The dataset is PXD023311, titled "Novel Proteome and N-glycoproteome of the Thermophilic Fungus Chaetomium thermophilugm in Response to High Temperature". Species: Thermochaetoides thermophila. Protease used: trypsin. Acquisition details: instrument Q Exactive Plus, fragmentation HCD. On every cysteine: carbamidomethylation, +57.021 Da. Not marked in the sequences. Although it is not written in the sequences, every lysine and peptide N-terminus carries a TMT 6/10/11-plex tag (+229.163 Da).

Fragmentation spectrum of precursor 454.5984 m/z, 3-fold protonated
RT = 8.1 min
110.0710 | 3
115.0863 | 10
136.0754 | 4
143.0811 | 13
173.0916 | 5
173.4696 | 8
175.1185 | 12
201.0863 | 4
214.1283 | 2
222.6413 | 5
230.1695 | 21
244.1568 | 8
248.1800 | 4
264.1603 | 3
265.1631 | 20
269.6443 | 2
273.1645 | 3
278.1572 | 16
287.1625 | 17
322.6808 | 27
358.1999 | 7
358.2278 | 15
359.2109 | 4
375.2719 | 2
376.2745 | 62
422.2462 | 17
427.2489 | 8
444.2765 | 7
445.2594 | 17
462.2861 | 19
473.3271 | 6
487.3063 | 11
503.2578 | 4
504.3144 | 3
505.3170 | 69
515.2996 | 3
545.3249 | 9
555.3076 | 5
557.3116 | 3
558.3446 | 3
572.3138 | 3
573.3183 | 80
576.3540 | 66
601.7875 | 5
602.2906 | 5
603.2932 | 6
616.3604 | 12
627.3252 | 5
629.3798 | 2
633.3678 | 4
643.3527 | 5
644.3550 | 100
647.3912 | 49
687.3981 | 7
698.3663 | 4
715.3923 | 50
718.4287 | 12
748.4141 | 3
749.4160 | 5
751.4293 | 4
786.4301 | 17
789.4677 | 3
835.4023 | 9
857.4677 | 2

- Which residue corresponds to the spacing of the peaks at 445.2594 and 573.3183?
  The residue matching the gap of 128.0589 is glutamine (Q), residue mass 128.0586.

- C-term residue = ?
  Lysine, K.

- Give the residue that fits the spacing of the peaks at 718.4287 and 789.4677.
  Gap of 71.0390 observed, consistent with residue mass 71.0371 for alanine (A).

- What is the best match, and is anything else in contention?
  QSQAAAAEK
Estimated confidence: 99%

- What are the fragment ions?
  y(1) at 376.2745; y(2) at 505.3170; y(3) at 576.3540; y(4) at 647.3912; y(5) at 718.4287; y(6) at 789.4677; b(1) at 358.2278; b(2) at 445.2594; b(3) at 573.3183; b(4) at 644.3550; b(5) at 715.3923; b(6) at 786.4301; b(7) at 857.4677; y(2)-H2O at 487.3063; y(2)-H2O²⁺ at 244.1568; y(3)-H2O at 558.3446; y(4)-H2O at 629.3798; b(2)-H2O at 427.2489; b(3)-H2O at 555.3076; b(4)-NH3 at 627.3252; b(5)-NH3 at 698.3663; a(3) at 545.3249; a(4) at 616.3604; a(5) at 687.3981; int. AA-CO at 115.0863; int. AA at 143.0811; int. AE-CO at 173.0916; int. AE at 201.0863; intact tag at 230.1695